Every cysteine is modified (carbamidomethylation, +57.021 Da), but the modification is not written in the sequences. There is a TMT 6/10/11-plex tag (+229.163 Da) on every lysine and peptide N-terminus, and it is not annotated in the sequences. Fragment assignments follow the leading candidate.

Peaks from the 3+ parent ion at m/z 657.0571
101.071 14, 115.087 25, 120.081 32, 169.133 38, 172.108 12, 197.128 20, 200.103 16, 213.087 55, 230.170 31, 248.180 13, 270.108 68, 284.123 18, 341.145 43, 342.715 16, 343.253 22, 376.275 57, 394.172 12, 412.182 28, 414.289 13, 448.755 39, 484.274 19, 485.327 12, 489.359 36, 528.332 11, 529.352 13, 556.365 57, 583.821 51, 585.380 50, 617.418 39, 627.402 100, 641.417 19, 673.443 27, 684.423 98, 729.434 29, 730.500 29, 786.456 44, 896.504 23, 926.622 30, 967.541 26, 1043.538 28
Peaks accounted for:
y1 +K	376.28
y2 +I	489.36
y3 +Q	617.42
y4 +I	730.50
y6 +PV	926.62
b3 +TVV	529.35
b5 +EA	729.43
b6 +G	786.46
b8 +PC	1043.54
imm. Q	101.07
whole tag	230.17
Best hit: TVVEAGPCPVIQIK [secure]
Formula: C83[13C]8H155N19[15N]2O24S
Theoretical neutral mass: 1968.1484 Da
Matched intensity: 27%
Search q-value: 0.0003
Protein match: Large ribosomal subunit protein uL3 (rplC, A0A6P1ZDV1)
Location: 26-39
Species: Oceanidesulfovibrio marinus
Observed mass: 1968.149 Da
Cleavage: one end was not made by the enzyme

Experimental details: Organism of origin: Oceanidesulfovibrio marinus. Sample details: run type: fraction series; strain: CS1; material: cells. Proteins were proteolysed with trypsin. Instrument and fragmentation method: Q Exactive Plus, HCD.